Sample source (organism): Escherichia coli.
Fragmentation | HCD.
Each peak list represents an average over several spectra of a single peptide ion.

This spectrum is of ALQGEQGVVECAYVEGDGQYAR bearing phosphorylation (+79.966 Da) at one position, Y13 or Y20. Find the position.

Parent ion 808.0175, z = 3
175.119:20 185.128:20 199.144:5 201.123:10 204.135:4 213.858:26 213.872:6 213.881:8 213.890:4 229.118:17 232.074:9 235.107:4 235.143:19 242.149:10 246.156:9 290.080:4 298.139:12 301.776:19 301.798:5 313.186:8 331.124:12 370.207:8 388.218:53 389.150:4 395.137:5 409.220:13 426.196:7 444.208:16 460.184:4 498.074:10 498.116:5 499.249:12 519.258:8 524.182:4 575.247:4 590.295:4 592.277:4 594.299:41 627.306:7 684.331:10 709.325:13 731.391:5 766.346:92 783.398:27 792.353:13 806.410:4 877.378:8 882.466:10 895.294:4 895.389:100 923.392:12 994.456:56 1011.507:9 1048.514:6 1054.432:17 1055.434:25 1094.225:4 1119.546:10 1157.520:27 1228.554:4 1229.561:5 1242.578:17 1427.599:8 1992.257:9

Y13 fits y3 at 409.220, y5 at 594.299 and y8 at 895.389; the alternative, Y20, fails to. The site is Y13, and the peptide is written ALQGEQGVVECAY[Phospho]VEGDGQYAR.

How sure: confident
Peak assignments:
895.39: y8
766.35: y7
994.46: y9
594.30: y5
783.40: b8
1055.43: y19^2+
175.12: y1
185.13: b2
229.12: int VE
409.22: y3
709.33: y6
499.25: b5
882.47: b9
684.33: b7
242.15: int LQ
201.12: int VE-CO
246.16: y2
1011.51: b10
877.38: y8-H2O
313.19: b3
370.21: b4
627.31: b6
199.14: int VV
235.11: int YA